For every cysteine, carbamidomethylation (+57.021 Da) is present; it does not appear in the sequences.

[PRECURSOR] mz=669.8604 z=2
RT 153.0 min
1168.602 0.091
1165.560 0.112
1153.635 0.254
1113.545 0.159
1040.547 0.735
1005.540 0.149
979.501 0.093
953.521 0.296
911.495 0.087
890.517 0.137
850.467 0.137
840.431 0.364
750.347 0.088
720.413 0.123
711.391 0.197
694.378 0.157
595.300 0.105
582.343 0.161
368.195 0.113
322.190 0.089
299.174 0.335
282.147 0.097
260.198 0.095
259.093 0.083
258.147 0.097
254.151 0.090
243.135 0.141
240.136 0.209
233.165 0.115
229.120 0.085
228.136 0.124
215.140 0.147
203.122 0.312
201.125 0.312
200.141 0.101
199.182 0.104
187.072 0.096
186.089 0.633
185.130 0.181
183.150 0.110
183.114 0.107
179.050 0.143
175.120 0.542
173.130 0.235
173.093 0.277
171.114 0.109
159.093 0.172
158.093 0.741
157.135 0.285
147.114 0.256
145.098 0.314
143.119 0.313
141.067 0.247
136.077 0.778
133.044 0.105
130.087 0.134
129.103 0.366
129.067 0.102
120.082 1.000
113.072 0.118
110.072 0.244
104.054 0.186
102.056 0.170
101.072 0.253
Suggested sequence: NALSLEEFLFR, high
Monoisotopic mass: 1337.6980 Da | Error: +6.2 ppm | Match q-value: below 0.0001 | Source protein: Complex 1 LYR protein (CAALFM_C100370WA, A0A1D8PC68) | Location: 15-25 | Taxon: Candida albicans | Precursor neutral mass: 1337.706 Da
Assignments:
1168.602 0.091 = unknown
1165.560 0.112 = unknown
1153.635 0.254 = y9
1113.545 0.159 = unknown
1040.547 0.735 = y8
1005.540 0.149 = unknown
979.501 0.093 = unknown
953.521 0.296 = y7
911.495 0.087 = unknown
890.517 0.137 = unknown
850.467 0.137 = unknown
840.431 0.364 = y6
750.347 0.088 = unknown
720.413 0.123 = unknown
711.391 0.197 = y5
694.378 0.157 = unknown
595.300 0.105 = unknown
582.343 0.161 = y4
368.195 0.113 = b4-H2O
322.190 0.089 = y2
299.174 0.335 = b3
282.147 0.097 = b3-NH3
260.198 0.095 = unknown
259.093 0.083 = unknown
258.147 0.097 = unknown
254.151 0.090 = unknown
243.135 0.141 = unknown
240.136 0.209 = unknown
233.165 0.115 = unknown
229.120 0.085 = unknown
228.136 0.124 = unknown
215.140 0.147 = unknown
203.122 0.312 = unknown
201.125 0.312 = unknown
200.141 0.101 = unknown
199.182 0.104 = unknown
187.072 0.096 = unknown
186.089 0.633 = b2
185.130 0.181 = unknown
183.150 0.110 = unknown
183.114 0.107 = unknown
179.050 0.143 = unknown
175.120 0.542 = y1
173.130 0.235 = unknown
173.093 0.277 = unknown
171.114 0.109 = unknown
159.093 0.172 = unknown
158.093 0.741 = a2
157.135 0.285 = unknown
147.114 0.256 = unknown
145.098 0.314 = unknown
143.119 0.313 = unknown
141.067 0.247 = unknown
136.077 0.778 = unknown
133.044 0.105 = unknown
130.087 0.134 = unknown
129.103 0.366 = unknown
129.067 0.102 = unknown
120.082 1.000 = Imm-F
113.072 0.118 = unknown
110.072 0.244 = unknown
104.054 0.186 = unknown
102.056 0.170 = Imm-E
101.072 0.253 = unknown

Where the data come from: Sample species: Candida albicans. Conditions of this sample: material: isolated mitochondria; extract: FASP trypsin digest. enzyme=trypsin. How were the spectra acquired? On LTQ Orbitrap Elite, using HCD.